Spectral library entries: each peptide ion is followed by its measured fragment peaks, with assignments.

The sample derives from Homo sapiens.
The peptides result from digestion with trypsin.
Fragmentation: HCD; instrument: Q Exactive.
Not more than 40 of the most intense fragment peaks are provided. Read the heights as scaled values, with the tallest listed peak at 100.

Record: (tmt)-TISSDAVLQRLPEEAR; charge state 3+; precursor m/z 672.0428
158.092=10[y1-NH3] 171.149=24 175.119=59[y1] 228.134=14 230.170=44[intact tag]
242.149=6[int. LQ] 246.156=100[y2] 248.180=18 256.165=15 303.222=13[a1]
327.203=13 331.217=22[b1] 375.198=16[y3] 375.654=10 376.275=6
381.224=10 444.302=17[b2] 601.293=41[y5] 641.367=64[y11++] 650.873=11[b10++]
666.040=13[precursor-H2O+++] 687.416=19 688.419=24 714.379=26[y6] 733.392=86[b5]
803.443=16 804.430=53[b6] 820.467=21[b13++] 870.986=22 884.984=40[b14++]
893.476=6 903.495=28[b7] 916.528=20 928.495=11 928.996=39
981.513=17[y8-NH3] 1015.595=12 1094.590=25[y9-NH3] 1143.658=33 1611.843=11
Assignment confidence: 99%

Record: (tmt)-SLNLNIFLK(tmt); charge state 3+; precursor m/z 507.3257
120.081=24[immonium F] 155.118=3 158.613=4 176.160=2 183.113=6
200.140=4[int. LN-CO] 201.650=2 228.135=6[int. LN] 230.170=23[intact tag] 233.165=7
272.668=2 289.207=3[a1] 306.700=4 317.202=17[b1] 359.248=2[y1-NH3]
375.273=2 376.276=67[y1] 402.291=6[a2] 411.749=3 420.994=3
430.287=29[b2] 442.774=2 447.312=3 488.357=3 489.360=68[y2]
516.335=10[a3] 543.328=4 544.330=100[b3] 629.418=13[a4] 635.426=2
636.429=48[y3] 657.414=39[b4] 726.436=3 743.462=8[a5] 749.513=6[y4]
754.431=2[b5-NH3] 770.456=3 771.457=64[b5] 856.544=3[a6] 884.541=6[b6]
Assignment confidence: 99%

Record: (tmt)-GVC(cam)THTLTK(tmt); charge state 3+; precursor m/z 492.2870
136.076=12 175.119=20 187.144=11 211.119=9[int. TH-CO] 230.170=99[intact tag]
239.114=11[int. TH] 248.181=34 287.192=20[b1] 329.238=14 356.692=16
358.265=20[a2] 369.700=11 376.276=65[y1] 378.705=73 386.260=43[b2]
392.703=21[b5++] 403.286=10 405.755=10[y5-H2O++] 420.223=25 421.211=14
434.221=33[b6-H2O++] 435.765=12 442.322=15 443.226=20[b6++] 455.283=24
472.288=27 473.327=15 476.765=28 477.323=100[y2] 486.283=26[precursor-H2O+++]
518.296=20[a3] 546.291=76[b3] 556.330=9 590.408=72[y3] 603.309=20
619.344=49[a4] 629.327=28[b4-H2O] 647.338=67[b4] 673.445=11[y4-H2O] 691.456=56[y4]
Assignment confidence: 99%

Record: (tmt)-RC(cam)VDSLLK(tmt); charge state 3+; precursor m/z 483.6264
120.081=7 175.119=9 188.160=8 230.170=76[intact tag] 248.181=38
259.657=19 273.655=12[b2++] 309.192=14 317.202=11 344.710=29
365.239=7 369.247=9 376.276=83[y1] 380.702=100[b4++] 410.221=9
416.270=9 424.219=21[b5++] 466.764=19 480.760=10[b6++] 489.360=56[y2]
489.634=7 516.322=14 529.276=19[b2-NH3] 537.305=7[b7++] 602.445=12[y3]
609.374=7 628.346=9[b3-NH3] 644.891=13 645.391=18 646.395=23
646.897=25 647.878=13 689.477=31[y4] 743.371=18[b4-NH3] 760.398=15[b4]
830.403=15[b5-NH3] 847.429=8[b5] 932.516=10[a6] 960.513=7[b6] 1132.642=7
Assignment confidence: 99%

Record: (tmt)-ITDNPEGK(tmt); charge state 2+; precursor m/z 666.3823
173.149=7 175.119=7 176.160=2 186.153=3 188.160=4
229.166=2 230.170=100[intact tag] 248.181=15 287.191=3 315.259=28[a1]
343.254=29[b1] 376.276=12[y1] 433.297=41[y2] 444.301=10[b2] 461.329=2
502.265=2 559.328=65[b3] 562.340=3[y3] 645.376=3[a4] 656.346=2[b4-NH3]
657.375=8[precursor-H2O++] 657.868=10[precursor-NH3++] 659.393=57[y4] 673.372=31[b4] 756.407=11[y5-NH3]
773.436=32[y5] 835.395=2 871.470=3[a6] 888.463=4[y6] 899.464=9[b6]
974.500=3 989.510=30[y7] 1042.481=2 1102.592=3 1156.601=2
1159.619=10 1173.631=10 1174.629=22 1176.644=18 1177.636=28
Assignment confidence: 99%

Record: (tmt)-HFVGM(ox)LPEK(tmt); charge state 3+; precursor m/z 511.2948
120.081=27[immonium F] 136.076=22 175.119=16 175.156=4 176.160=4
186.153=4 199.108=5 230.170=100[intact tag] 248.168=4 248.181=94
257.652=14[b2++] 265.170=10 293.189=30 301.689=25[y3++] 307.186=5[b3++]
335.697=68[b4++] 339.234=8[a1] 343.254=4 365.238=5 367.229=66[b1]
376.276=93[y1] 409.215=15[b5++] 419.761=5 486.303=4[a2] 487.309=15[y2-H2O]
505.319=41[y2] 514.297=41[b2] 517.317=5 529.316=4 602.372=91[y3]
613.365=14[b3] 614.665=4 615.004=8 667.348=4 670.386=55[b4]
715.454=5[y4] 753.425=19[b5-CH4SO] 817.422=11[b5] 864.484=11 865.488=11
Assignment confidence: 99%